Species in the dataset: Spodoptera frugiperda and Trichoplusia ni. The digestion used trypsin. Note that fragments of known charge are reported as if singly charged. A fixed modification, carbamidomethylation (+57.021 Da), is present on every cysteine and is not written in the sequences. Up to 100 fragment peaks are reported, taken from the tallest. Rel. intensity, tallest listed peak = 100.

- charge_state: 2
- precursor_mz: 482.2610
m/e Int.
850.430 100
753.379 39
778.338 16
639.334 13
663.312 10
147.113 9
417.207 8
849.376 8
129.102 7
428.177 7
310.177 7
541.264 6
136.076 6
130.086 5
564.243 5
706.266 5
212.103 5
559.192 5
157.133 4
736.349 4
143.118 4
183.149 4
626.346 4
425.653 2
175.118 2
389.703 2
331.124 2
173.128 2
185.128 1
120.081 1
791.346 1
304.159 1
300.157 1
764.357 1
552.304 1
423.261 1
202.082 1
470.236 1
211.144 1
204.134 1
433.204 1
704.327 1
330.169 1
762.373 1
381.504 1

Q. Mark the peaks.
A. 147.113 = y1 +K, 310.177 = y2 +Y, 423.261 = y3 +I, 552.304 = y4 +E, 639.334 = y5 +S, 753.379 = y6 +N, 850.430 = y7 +P, 211.144 = b2 +LP, 541.264 = b5 +NSE, 129.102 = y1-18, 130.086 = y1-17, 736.349 = y6-17, 417.207 = y7-17^2+, 183.149 = a2, 202.082 = internal NS, 212.103 = internal PN, 330.169 = internal SEI, 331.124 = internal NSE, 428.177 = internal PNSE, 704.327 = internal PNSEIY, 136.076 = imm Y

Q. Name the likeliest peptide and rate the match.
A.
1. LPNSEIYK: 99%

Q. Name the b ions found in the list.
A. b2 and b5.

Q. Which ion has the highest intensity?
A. The ion observed at m/z 850.430 is y7. It represents the last 7 residues (PNSEIYK), charge 1+.

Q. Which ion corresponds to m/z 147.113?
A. For m/z 147.113, the assignment is y1: the last residue (K), charge 1+.

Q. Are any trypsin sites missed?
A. It has none.